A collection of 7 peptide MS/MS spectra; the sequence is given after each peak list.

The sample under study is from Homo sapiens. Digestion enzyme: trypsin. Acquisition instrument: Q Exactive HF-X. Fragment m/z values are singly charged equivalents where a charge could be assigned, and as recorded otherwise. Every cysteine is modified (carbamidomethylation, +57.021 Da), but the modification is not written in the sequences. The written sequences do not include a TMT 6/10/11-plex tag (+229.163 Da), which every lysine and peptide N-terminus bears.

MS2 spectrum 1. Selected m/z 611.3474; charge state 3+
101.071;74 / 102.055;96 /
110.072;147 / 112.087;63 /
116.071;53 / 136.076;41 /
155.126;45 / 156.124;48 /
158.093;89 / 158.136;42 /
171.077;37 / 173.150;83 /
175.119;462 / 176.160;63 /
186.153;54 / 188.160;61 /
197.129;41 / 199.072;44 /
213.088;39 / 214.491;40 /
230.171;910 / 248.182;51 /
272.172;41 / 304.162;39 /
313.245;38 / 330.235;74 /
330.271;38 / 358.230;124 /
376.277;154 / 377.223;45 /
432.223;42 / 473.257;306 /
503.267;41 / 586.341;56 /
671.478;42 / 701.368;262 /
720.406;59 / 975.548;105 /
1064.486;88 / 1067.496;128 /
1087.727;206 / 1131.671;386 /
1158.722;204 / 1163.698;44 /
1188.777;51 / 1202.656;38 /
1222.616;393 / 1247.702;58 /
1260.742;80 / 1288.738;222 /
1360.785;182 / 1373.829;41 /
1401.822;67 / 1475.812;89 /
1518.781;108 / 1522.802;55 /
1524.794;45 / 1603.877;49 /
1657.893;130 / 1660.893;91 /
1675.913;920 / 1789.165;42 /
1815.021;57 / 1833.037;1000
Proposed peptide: QDIDTQKIQER (99%)
Marked peaks:
Imm-Q: 101.071
Imm-E: 102.055
Imm-R-NH3: 112.087
y1-NH3: 158.093
y1: 175.119
cleaved tag: 230.171
y2: 304.162
a1: 330.235
b1: 358.230
y3: 432.223
b2: 473.257
b3: 586.341
b4: 701.368
y7: 1131.671

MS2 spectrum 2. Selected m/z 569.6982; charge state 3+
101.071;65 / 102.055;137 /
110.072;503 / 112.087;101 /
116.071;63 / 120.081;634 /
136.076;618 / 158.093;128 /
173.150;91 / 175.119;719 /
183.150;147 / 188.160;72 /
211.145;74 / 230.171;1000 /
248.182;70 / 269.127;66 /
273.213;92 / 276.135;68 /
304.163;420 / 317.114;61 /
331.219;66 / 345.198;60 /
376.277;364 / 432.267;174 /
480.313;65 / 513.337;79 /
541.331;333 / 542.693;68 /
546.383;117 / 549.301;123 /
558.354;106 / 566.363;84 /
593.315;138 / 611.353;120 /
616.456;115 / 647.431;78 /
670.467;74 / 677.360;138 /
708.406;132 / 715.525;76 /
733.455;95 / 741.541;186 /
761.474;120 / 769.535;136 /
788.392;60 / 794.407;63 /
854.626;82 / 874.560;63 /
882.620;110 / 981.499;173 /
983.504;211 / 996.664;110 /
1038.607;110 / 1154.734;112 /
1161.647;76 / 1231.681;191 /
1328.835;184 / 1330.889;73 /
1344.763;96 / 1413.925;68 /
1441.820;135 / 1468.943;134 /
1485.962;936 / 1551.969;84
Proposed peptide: M(ox)KVINTGIK (90%)
Marked peaks:
cleaved tag: 230.171
y1: 376.277
y3: 546.383
y4: 647.431
b2-CH4SO: 670.467
y5: 761.474
b3-CH4SO: 769.535
y6: 874.560
b4-CH4SO: 882.620
b5-CH4SO: 996.664
b7-CH4SO: 1154.734
y8: 1330.889

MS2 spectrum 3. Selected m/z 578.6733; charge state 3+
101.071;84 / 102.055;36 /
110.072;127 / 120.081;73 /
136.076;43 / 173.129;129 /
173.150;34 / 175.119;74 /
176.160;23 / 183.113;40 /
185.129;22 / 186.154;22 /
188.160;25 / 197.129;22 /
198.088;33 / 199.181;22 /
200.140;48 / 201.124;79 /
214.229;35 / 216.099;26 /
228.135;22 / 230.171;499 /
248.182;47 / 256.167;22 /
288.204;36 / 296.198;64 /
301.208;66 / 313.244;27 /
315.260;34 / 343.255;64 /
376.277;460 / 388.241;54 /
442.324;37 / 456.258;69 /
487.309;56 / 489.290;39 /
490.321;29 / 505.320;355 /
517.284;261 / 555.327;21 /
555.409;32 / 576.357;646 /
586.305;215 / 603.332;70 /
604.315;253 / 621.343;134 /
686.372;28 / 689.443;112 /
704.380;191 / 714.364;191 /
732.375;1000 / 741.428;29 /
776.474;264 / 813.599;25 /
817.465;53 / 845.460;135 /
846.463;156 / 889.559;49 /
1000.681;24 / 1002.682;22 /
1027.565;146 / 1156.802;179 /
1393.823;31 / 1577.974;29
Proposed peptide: ASESQILSIAEK (99%)
Marked peaks:
Imm-Q: 101.071
Imm-E: 102.055
int(LS-CO): 173.129
int(LS-H2O): 183.113
int(IA): 185.129
int(SQ-H2O): 198.088
int(LS): 201.124
int(SQ): 216.099
cleaved tag: 230.171
b1: 301.208
y1: 376.277
b2: 388.241
y2-H2O: 487.309
a3: 489.290
y2: 505.320
b3: 517.284
y3: 576.357
b4-H2O: 586.305
b4: 604.315
y4: 689.443
a5: 704.380
b5-H2O: 714.364
b5: 732.375
y5: 776.474
a6: 817.465
b6: 845.460
y6: 889.559
b8-H2O: 1027.565

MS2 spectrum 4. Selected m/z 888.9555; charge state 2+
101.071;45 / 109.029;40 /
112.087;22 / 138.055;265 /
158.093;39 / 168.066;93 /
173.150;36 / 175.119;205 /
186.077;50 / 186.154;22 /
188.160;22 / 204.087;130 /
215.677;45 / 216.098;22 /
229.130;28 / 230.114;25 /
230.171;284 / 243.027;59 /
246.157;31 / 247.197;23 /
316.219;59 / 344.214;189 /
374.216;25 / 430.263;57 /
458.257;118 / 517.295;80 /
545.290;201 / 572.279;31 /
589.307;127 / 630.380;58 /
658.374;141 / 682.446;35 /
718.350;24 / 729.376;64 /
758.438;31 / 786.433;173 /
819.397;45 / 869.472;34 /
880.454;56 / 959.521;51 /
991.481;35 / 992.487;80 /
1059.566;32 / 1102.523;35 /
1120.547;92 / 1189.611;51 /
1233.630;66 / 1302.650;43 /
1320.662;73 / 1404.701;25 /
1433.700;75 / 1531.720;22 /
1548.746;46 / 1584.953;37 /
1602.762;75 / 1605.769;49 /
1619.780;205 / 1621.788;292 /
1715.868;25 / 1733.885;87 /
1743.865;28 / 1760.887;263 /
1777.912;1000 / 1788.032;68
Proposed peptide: NNSLQTATENTQAR (99%)
Marked peaks:
Imm-Q: 101.071
Imm-R-NH3: 112.087
y1-NH3: 158.093
y1: 175.119
y2-NH3: 229.130
cleaved tag: 230.171
y2: 246.157
a1: 316.219
b1: 344.214
y3: 374.216
a2: 430.263
b2: 458.257
a3: 517.295
b3: 545.290
y5-NH3: 572.279
y5: 589.307
a4: 630.380
b4: 658.374
y6: 718.350
a5: 758.438
b5: 786.433
y7: 819.397
b6-H2O: 869.472
y9: 991.481
b8: 1059.566
y10-NH3: 1102.523
b10: 1302.650
y13: 1433.700

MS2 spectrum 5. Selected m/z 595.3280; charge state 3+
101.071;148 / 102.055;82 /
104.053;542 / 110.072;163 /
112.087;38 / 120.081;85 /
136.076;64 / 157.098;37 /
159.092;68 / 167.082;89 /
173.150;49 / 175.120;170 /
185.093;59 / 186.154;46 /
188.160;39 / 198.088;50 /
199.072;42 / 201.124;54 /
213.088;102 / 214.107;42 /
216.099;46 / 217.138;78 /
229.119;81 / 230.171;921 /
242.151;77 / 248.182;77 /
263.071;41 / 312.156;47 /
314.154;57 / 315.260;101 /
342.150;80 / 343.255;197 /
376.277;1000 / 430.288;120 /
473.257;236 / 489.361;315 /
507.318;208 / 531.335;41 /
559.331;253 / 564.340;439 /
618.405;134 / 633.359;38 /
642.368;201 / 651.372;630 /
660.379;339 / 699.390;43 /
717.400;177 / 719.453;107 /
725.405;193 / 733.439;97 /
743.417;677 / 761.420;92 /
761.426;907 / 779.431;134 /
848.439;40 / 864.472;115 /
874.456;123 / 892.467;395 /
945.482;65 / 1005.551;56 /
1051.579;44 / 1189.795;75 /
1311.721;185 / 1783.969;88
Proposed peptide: ISETTMLQSGMK (99%)
Marked peaks:
Imm-Q: 101.071
Imm-E: 102.055
Imm-M: 104.053
int(QS-H2O): 198.088
int(QS): 216.099
cleaved tag: 230.171
int(LQ): 242.151
a1: 315.260
b1: 343.255
y1: 376.277
b2: 430.288
y2: 507.318
a3: 531.335
b3: 559.331
y3: 564.340
y4-H2O: 633.359
b4-H2O: 642.368
y4: 651.372
b4: 660.379
b5-H2O: 743.417
y5-H2O: 761.420
b5: 761.426
y5: 779.431
a6: 864.472
b6-H2O: 874.456
b6: 892.467
b7: 1005.551
prec: 1783.969

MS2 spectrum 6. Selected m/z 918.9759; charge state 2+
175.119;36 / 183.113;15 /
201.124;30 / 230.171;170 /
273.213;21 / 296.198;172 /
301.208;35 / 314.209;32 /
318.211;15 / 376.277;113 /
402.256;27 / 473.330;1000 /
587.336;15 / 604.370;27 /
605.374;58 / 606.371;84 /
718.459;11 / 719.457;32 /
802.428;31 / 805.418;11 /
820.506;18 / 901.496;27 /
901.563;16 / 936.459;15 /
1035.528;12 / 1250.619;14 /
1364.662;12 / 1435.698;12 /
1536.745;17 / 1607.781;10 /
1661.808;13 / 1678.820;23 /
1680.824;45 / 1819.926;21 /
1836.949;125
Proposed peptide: ATANSQVMGSANSTLR (90%)
Marked peaks:
y1: 175.119
cleaved tag: 230.171
a1: 273.213
b1: 301.208
b2: 402.256
b4: 587.336
b6: 802.428
y8: 805.418
b7: 901.496
y9: 936.459
y10: 1035.528
y12: 1250.619
y13: 1364.662
y14: 1435.698
y15: 1536.745
prec: 1836.949

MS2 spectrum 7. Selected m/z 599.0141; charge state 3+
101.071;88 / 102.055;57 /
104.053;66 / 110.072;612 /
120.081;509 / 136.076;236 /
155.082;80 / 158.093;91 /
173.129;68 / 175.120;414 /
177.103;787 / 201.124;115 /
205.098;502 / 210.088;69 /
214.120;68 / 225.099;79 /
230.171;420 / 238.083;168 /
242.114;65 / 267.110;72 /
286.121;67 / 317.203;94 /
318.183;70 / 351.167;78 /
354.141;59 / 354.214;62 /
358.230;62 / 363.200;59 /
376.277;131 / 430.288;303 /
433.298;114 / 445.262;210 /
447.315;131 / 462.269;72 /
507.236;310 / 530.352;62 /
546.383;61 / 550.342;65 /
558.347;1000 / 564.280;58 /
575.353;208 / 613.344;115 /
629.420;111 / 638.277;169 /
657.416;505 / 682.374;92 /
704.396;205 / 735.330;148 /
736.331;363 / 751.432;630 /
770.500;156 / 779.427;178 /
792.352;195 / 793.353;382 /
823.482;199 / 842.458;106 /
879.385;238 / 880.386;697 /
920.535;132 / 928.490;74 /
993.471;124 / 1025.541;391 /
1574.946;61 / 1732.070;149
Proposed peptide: SIQVLPSHELVSTR (99%)
Marked peaks:
Imm-Q: 101.071
Imm-E: 102.055
Imm-H: 110.072
y1-NH3: 158.093
y1: 175.120
cleaved tag: 230.171
b1: 317.203
int(SHE): 354.141
y3: 363.200
b2: 430.288
y4: 462.269
a3: 530.352
b3: 558.347
int(PSHEL): 564.280
y5: 575.353
a4: 629.420
b4: 657.416
y6: 704.396
b12-H2O²⁺: 751.432
b5: 770.500
y8: 928.490
y9: 1025.541